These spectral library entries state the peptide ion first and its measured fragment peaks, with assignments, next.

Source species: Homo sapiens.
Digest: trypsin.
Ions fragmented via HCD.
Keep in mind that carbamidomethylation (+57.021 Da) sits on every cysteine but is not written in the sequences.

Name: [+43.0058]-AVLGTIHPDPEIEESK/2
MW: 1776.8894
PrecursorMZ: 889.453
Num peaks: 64
129.102 19 y1-H2O
130.086 8 y1-NH3
147.113 21 y1
171.113 10 int(LG)
175.119 9
186.124 11 a2
214.119 95 b2
216.135 11 y2-H2O
227.103 12 int(PE)
234.135 7
234.145 43 y2
235.119 6 int(HP)
251.151 8 int(IH)
254.151 13
327.203 48 b3
340.186 11 int(PEI)
345.177 19 y3-H2O
353.219 7
363.186 14 y3
384.224 33 b4
409.220 12 int(GTIH)
439.182 10 int(PDPE)
467.260 47 b5-H2O
469.231 9 int(PEIE)
474.218 11 y4-H2O
485.272 19 b5
492.229 22 y4
494.310 8
522.307 8
552.269 7 int(PDPEI)
580.345 16 b6-H2O
581.774 7 y10-H2O²⁺
590.780 10 y10²⁺
598.275 6 int(PEIEE)
605.313 18 y5
681.314 8
685.306 7 int(PEIEES)
692.409 10
726.360 6 y13²⁺
735.415 20 b7
782.902 7 y14²⁺
810.357 8
813.400 11 y7-H2O
831.409 100 y7
845.468 9
846.406 7
867.958 7
871.433 13
904.497 6
946.436 13 y8
947.504 7
960.490 9
1043.489 85 y9
1162.547 8 y10-H2O
1173.588 12 b11
1174.611 6
1180.547 30 y10
1293.637 11 y11
1372.724 7
1416.738 6
1451.700 19 y13
1544.795 6
1564.788 10 y14
1565.815 6
Confidence: near certain

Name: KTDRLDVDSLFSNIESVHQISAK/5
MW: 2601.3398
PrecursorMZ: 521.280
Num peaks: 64
120.082 91 imm. F
129.103 8 y1-H2O
147.114 5 y1
200.141 7 y2-H2O
202.084 12 int(SN)
218.151 4 y2
235.109 3 int(FS)
270.146 4
305.184 9 y3
342.198 6 y6²⁺
343.851 5
371.210 3 y10³⁺
391.732 4 y7²⁺
418.270 4 y4
432.561 3
435.249 20 y8²⁺
438.236 4 y12³⁺
459.909 4 b12³⁺
463.244 3 b8-H2O²⁺
472.249 9 b8²⁺
481.585 7
487.259 8 y13³⁺
490.765 23 y9-H2O²⁺
499.770 46 y9²⁺
501.769 3
506.760 15 b9-H2O²⁺
510.868 3
514.272 10
514.472 12
514.673 11
514.872 8
515.073 3
515.290 3
515.766 58 b9²⁺
517.677 13 precursor-H2O⁵⁺
517.877 17 precursor-NH3⁵⁺
518.077 20 precursor-NH3⁵⁺+i
518.277 12 precursor-NH3⁵⁺+2i
518.477 5 precursor-NH3⁵⁺+3i
546.331 6 y5
549.306 5
556.313 29 y10²⁺
558.311 24
561.307 3
563.303 26 b10-H2O²⁺
572.308 100 b10²⁺
604.822 8 y11-NH3²⁺
613.335 28 y11²⁺
631.844 5
639.333 5
645.843 24 b11²⁺
648.339 22 y12-NH3²⁺
656.851 51 y12²⁺
680.352 7 b12-H2O²⁺
683.388 12 y6
689.359 8 b12²⁺
712.866 4
721.874 13 y13-NH3²⁺
730.386 14 y13²⁺
737.375 6 b13-H2O²⁺
737.874 6 b13-NH3²⁺
746.380 13 b13²⁺
869.490 8 y8
998.533 6 y9
Confidence: near certain

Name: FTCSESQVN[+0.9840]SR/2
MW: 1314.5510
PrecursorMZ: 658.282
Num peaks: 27
147.909 2
175.120 4 y1
176.107 21
199.108 3
220.075 3
221.128 23 a2
231.114 5 b2-H2O
243.867 3
249.123 7 b2
262.150 100 y2
377.112 4 int(CSE)
377.176 32 y3
391.140 7 b3-H2O
457.631 8
457.697 26
476.242 6 y4
527.998 4
534.222 13 y9²⁺
691.337 34 y6
741.869 4
820.377 5 y7
907.413 37 y8
985.098 4
1067.445 32 y9
1068.430 6
1069.467 4
1227.458 6
Confidence: near certain